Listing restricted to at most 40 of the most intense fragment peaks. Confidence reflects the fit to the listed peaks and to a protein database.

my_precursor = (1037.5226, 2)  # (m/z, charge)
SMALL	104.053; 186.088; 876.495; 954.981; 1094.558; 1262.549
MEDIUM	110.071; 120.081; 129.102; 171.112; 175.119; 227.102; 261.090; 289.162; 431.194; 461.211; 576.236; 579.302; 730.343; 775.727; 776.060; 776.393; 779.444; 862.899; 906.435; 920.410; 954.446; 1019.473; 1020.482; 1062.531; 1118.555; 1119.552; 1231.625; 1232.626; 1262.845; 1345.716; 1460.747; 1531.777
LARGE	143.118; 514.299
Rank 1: GIMELADILVVTKDDGDNR, 90%
Mods: none
Calculated monoisotopic mass: 2073.0412 Da
Intensity explained: 36%
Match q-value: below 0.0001
Source protein: LAO/AO transport system ATPase (Amuc_2020, B2UP59)
Protein positions: 196-214
Species: Akkermansia muciniphila
Identified fragments:
175.12 → y1
289.16 → y2
461.21 → y4
576.24 → y5
920.41 → y8
1019.47 → y9
1231.63 → y11
171.11 → b2
431.19 → b4
730.34 → b7
143.12 → a2
104.05 → immonium M
1020.48 → y9 13C
1232.63 → y11 13C

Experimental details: The biological material was derived from Akkermansia muciniphila ATCC BAA-835. Experimental condition: strain: MucT (ATCC BAA-835); material: cells; medium: basal medium; treatment: vehicle control; time: 21 h. Protein cleavage by trypsin. Fragmentation: HCD; instrument: Orbitrap Exploris 480.